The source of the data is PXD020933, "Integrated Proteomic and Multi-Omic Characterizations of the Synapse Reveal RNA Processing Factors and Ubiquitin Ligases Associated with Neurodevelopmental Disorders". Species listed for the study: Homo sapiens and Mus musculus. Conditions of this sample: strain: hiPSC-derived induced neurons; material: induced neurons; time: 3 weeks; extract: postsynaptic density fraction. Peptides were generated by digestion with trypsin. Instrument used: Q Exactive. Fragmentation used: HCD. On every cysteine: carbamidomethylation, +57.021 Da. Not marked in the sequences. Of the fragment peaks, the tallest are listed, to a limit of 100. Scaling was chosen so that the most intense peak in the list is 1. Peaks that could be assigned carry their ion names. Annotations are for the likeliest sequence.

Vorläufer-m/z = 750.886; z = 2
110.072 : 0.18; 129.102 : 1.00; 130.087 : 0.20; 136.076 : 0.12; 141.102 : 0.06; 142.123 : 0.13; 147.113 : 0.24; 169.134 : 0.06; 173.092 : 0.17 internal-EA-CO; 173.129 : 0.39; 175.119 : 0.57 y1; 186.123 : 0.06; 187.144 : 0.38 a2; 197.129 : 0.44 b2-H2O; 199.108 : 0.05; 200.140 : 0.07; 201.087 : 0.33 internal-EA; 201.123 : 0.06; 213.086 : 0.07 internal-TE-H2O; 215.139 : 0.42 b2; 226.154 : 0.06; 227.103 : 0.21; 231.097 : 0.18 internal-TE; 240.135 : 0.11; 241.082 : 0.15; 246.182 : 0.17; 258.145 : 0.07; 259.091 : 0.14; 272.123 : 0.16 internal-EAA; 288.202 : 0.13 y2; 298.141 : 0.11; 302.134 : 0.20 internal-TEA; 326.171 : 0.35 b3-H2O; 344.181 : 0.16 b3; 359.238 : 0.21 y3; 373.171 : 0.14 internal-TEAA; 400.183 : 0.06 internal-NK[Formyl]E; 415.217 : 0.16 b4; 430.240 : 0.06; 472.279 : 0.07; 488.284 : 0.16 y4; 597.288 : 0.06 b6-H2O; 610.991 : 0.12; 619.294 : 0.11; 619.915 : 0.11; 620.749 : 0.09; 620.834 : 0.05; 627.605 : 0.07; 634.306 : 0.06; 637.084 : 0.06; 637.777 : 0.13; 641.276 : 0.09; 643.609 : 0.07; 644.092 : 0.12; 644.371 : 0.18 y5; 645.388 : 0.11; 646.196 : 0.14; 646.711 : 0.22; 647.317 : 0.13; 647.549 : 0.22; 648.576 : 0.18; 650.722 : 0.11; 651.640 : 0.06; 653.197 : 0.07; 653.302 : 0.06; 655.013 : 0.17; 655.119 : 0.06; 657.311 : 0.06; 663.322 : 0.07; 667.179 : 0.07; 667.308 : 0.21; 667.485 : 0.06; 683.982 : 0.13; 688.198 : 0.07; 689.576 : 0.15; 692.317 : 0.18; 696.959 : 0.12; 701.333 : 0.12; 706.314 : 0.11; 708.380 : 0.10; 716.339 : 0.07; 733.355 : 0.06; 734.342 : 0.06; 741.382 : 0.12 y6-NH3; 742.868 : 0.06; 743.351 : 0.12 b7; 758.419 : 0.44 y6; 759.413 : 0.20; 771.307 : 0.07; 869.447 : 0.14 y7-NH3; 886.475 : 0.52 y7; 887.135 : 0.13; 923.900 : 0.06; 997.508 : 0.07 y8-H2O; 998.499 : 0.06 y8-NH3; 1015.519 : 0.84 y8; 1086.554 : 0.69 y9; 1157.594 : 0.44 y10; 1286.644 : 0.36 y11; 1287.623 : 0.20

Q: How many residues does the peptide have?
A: 13 residues in total.

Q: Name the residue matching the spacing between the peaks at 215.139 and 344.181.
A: Difference 129.042, in line with glutamate (E) (residue mass 129.043).

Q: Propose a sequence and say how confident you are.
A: LTEAAEQNK[Formyl]EAIR
Confidence: 0.90

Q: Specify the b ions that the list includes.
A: b2, b3, b4 and b7.